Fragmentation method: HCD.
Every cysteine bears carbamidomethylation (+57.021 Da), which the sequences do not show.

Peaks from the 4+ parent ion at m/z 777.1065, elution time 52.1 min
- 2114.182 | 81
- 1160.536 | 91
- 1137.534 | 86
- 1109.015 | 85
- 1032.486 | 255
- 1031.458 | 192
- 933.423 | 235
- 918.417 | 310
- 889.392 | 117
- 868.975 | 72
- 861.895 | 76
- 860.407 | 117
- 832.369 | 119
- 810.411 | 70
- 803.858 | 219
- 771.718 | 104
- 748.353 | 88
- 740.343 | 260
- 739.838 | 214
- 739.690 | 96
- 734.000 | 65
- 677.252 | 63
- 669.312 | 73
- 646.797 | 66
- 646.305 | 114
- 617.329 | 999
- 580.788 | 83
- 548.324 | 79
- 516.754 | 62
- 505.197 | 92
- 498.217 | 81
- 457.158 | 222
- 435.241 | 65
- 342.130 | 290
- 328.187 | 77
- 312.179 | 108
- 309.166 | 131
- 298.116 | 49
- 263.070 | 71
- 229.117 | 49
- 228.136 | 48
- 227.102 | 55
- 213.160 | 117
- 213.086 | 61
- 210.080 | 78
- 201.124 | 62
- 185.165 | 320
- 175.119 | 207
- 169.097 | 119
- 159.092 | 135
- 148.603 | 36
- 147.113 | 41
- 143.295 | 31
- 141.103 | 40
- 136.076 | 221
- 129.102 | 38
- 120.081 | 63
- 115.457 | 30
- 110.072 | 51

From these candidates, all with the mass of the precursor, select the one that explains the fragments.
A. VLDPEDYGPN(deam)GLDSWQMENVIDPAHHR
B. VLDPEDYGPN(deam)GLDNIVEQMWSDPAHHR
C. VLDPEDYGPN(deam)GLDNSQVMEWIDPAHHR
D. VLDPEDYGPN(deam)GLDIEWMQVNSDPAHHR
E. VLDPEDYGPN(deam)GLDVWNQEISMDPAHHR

The answer is D. b and y ion matches: 13 for A, 13 for B, 15 for C, 20 for D and 13 for E.

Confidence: 90%
Other candidates: VLDPEDYGPNGLDIEWMQ(deam)VNSDPAHHR, probability 5%
Fragment ions under the best match:
110.072: imm(H)
136.076: imm(Y)
141.103: internal-PA-CO
159.092: imm(W)
169.097: internal-PA
175.119: y1
185.165: a2
201.124: internal-LD-CO
213.086: internal-DP
213.160: b2
227.102: internal-PE
228.136: internal-QV
229.117: internal-LD
309.166: y5²⁺
312.179: y2
328.187: b3
342.130: internal-DPE
457.158: internal-DPED
498.217: internal-PN(deam)GLD
505.197: internal-PEDY
516.754: y9²⁺
580.788: y10²⁺
617.329: y5
646.305: y11²⁺
669.312: b6
739.690: y19³⁺
803.858: y13²⁺
832.369: b7
860.407: y14²⁺
889.392: b8
933.423: y8
1032.486: y9
1109.015: y19²⁺
1137.534: y20²⁺
1160.536: y10